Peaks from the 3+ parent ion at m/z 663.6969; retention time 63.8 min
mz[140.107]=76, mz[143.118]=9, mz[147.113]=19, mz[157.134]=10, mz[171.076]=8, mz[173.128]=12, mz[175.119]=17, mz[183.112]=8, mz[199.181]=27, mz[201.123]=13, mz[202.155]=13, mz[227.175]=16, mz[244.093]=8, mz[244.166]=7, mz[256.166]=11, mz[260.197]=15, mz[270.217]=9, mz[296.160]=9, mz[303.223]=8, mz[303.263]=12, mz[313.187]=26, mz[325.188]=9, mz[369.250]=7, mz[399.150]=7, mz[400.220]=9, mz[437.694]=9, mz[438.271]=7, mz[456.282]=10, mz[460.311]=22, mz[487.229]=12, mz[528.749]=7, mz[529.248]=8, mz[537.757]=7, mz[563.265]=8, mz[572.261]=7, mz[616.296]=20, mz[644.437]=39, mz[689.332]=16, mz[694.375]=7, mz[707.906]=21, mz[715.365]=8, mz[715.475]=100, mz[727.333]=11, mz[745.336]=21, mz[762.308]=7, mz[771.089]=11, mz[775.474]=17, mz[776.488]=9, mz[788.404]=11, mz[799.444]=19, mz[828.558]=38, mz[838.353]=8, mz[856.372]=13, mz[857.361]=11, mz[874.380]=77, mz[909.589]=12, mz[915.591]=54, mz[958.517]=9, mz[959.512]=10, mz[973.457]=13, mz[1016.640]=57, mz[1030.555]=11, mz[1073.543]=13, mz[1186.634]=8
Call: (prop)-KQSTDEEVTSLAK(prop)SLIK
Chance of being right: 85%
Competing matches: something else (confidence 15%)
Calculated monoisotopic mass: 1988.0678 Da
Precursor error: +0.6 ppm
Share of listed intensity explained: 65%
Backbone bonds with an ion: 13 of 16
Protein match: Transcription elongation factor A protein 1 (TCEA1, P23193)
Taxon: Homo sapiens
Ions assigned: y1 (147.113); a1 (157.134); int VT-CO (173.128); int VT-H2O (183.112); int LI-CO (199.181); int VT (201.123); int LI (227.175); int AK(prop) (256.166); y2 (260.197); b2-NH3 (296.160); b2 (313.187); int LAK(prop) (369.250); b3 (400.220); b7++ (437.694); int SLAK(prop) (456.282); y4 (460.311); b8++ (487.229); b9-H2O++ (528.749); b9-NH3++ (529.248); b9++ (537.757); b10-H2O++ (572.261); b5 (616.296); y5 (644.437); y6 (715.475); b6-H2O (727.333); b6 (745.336); y7 (828.558); b7-H2O (856.372); b7-NH3 (857.361); b7 (874.380); y8 (915.591); b8 (973.457); y9 (1016.640)

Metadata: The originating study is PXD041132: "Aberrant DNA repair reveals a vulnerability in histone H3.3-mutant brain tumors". The sample is from Homo sapiens. Recorded for this sample: strain: U2OS; material: cells (histone gel bands from total extract). Protease used: trypsin. Instrument: Q Exactive HF, HCD.